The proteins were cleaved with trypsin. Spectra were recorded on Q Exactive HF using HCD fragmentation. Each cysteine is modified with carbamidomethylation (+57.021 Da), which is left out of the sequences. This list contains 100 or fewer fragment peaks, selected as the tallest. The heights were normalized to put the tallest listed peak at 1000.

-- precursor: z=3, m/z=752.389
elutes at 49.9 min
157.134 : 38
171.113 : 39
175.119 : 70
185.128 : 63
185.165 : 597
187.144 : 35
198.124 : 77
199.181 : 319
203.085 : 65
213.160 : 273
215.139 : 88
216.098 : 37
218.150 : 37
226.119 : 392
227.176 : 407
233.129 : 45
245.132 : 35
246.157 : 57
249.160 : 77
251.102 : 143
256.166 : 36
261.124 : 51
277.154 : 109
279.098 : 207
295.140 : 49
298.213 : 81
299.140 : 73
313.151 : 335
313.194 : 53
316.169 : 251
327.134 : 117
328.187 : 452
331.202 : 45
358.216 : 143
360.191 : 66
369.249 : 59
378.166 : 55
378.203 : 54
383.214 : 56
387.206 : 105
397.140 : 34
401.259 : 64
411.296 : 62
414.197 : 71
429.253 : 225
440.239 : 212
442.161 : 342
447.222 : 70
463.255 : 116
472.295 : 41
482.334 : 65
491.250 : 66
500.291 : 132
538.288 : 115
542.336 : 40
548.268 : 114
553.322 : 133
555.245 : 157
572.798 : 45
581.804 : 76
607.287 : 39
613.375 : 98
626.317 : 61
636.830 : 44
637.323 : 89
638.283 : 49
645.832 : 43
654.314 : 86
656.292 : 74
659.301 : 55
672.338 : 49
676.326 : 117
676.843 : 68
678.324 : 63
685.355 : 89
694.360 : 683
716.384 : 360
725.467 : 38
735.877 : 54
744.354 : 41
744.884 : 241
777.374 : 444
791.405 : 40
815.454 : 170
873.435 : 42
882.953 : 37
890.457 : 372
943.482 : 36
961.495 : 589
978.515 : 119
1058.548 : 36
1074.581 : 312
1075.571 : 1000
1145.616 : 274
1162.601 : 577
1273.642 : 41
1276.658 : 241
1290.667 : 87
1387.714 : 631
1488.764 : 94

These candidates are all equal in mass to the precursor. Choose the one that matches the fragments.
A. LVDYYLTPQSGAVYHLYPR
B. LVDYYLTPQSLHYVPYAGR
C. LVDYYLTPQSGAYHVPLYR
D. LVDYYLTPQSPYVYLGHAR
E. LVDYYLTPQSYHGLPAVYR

D, LVDYYLTPQSPYVYLGHAR. b and y ions with a match: 16 for A, 16 for B, 16 for C, 23 for D and 16 for E.

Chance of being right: 0.99
Marked peaks: y9+ = 1075.571, y12++ = 694.360, y12+ = 1387.714, a2+ = 185.165, y8-NH3+ = 961.495, y10+ = 1162.601, b3+ = 328.187, PQ internal = 226.119, y6+ = 716.384, DYY internal = 442.161, PQS internal = 313.151, b2+ = 213.160, y13++ = 744.884, y4+ = 440.239, DY internal = 279.098, y7+ = 815.454, DYYL internal = 555.245, DY-CO internal = 251.102, y5+ = 553.322, y8+ = 978.515, YY internal = 327.134, a4+ = 463.255, y9++ = 538.288, YL internal = 277.154, y13+ = 1488.764, y11-NH3++ = 637.323, y12-H2O++ = 685.355, LT internal = 215.139, y11+ = 1290.667, b5+ = 654.314, YL-CO internal = 249.160, PQ-CO internal = 198.124, y10++ = 581.804, YY-CO internal = 299.140, TPQS internal = 414.197, y1+ = 175.119, b4+ = 491.250, PYV internal = 360.191, a5+ = 626.317, y2+ = 246.157, y3+ = 383.214, VDY internal = 378.166, YLT internal = 378.203, y13-H2O++ = 735.877, PY internal = 261.124, PQS-H2O internal = 295.140, PQSPYV internal = 672.338, PY-CO internal = 233.129, y10-H2O++ = 572.798, y11-H2O++ = 636.830, y11++ = 645.832, y11-NH3+ = 1273.642, LG internal = 171.113, y15++ = 882.953, QS internal = 216.098, y9-NH3+ = 1058.548, LT-CO internal = 187.144
Apparently also in the isolation window: ILMALALTQTNDAK, 2+, precursor 751.92. Ions: y2+ = 218.150, b2+ = 227.176, b3+ = 358.216, b4+ = 429.253, y4+ = 447.222, b5+ = 542.336, y5+ = 548.268, b6+ = 613.375, y6+ = 676.326, y7+ = 777.374, y8+ = 890.457, y10+ = 1074.581, y11+ = 1145.616, y12+ = 1276.658